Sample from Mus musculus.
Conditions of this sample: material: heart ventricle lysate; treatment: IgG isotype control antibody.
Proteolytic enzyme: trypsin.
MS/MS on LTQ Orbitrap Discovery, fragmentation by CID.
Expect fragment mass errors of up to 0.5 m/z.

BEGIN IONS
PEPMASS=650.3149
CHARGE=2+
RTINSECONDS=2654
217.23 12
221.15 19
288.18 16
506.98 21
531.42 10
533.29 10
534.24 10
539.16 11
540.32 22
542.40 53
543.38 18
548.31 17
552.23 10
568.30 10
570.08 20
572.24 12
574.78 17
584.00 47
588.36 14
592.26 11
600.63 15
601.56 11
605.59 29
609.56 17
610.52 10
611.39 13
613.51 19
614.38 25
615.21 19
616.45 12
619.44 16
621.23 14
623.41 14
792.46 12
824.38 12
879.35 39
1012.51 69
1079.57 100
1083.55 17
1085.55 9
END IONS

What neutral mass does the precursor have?
The expression (m/z − 1.00728) × 2 evaluates to 1298.615 Da.

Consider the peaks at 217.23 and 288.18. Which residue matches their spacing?
Gap 70.95: alanine (A), residue mass 71.04.

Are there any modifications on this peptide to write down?
Nope.

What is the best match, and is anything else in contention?
SEAPPHIFSISD [99%]

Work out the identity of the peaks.
y2 (221.15), y5 (568.30), y9 (1012.51), y9^2 (506.98), y10 (1083.55), y10^2 (542.40), b2 (217.23), b3 (288.18), b6 (619.44), b8 (879.35), b10 (1079.57), b11^2 (584.00)

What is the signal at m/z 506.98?
The ion y9^2 accounts for m/z 506.98: the last 9 residues (PPHIFSISD), charge 2+.

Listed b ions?
b2, b3, b6, b8, b10 and b11.

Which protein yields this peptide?
Myosin-6 (Myh6, Q02566), residues 148 to 159; number of other genes with the same peptide: 1.